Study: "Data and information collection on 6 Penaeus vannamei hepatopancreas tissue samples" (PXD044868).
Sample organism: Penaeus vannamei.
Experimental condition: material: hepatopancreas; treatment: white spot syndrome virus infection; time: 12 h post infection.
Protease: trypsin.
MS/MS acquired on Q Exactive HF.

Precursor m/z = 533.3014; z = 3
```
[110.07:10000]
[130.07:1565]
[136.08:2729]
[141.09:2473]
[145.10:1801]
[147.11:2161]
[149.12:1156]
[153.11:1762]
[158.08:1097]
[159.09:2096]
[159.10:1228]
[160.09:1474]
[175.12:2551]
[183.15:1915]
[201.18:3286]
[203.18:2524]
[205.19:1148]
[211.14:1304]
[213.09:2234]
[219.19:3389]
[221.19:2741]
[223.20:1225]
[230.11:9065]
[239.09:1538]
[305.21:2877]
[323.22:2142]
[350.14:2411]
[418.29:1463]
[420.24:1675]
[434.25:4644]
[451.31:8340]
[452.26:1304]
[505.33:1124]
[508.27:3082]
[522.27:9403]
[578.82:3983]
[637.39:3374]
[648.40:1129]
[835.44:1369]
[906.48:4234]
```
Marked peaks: immonium H 110.07, y2-NH3+ 213.09, y2+ 230.11, b8++ 522.27, b9++ 578.82, b6+ 835.44, b7+ 906.48
Sequence: (itraq8)-SGSGLEAHLIVPN
P(correct): 0.70